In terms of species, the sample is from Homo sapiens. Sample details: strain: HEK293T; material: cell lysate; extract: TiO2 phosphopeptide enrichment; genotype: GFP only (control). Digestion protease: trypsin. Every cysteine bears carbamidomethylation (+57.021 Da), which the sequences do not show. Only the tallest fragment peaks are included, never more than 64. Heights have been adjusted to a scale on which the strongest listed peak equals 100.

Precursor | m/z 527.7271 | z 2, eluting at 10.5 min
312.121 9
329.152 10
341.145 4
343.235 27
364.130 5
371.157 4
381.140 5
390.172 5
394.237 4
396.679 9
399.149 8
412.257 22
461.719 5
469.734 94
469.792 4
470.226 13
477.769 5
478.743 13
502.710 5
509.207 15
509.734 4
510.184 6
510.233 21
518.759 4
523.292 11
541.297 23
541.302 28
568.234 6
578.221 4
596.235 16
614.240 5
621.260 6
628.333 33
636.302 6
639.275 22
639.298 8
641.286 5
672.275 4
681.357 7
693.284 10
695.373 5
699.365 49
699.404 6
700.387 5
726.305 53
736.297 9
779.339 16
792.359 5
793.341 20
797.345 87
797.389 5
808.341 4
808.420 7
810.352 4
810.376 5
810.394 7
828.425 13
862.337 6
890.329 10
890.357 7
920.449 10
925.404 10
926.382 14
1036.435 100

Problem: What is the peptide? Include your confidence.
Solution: QEASES(ph)PVK [almost certain]

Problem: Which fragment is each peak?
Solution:
312.121,b3-NH3
343.235,y3
364.130,int(S(ph)PV)
390.172,y7-H2O^2
399.149,b4-NH3
412.257,y4-H3PO4
478.743,prec-H3PO4^2
510.233,y4
541.297,y5-H3PO4
614.240,b6-H3PO4
621.260,y5-H2O
628.333,y6-H3PO4
639.275,y5
699.365,y7-H3PO4
726.305,y6
779.339,y7-H2O
797.345,y7
890.329,b8-H2O
926.382,y8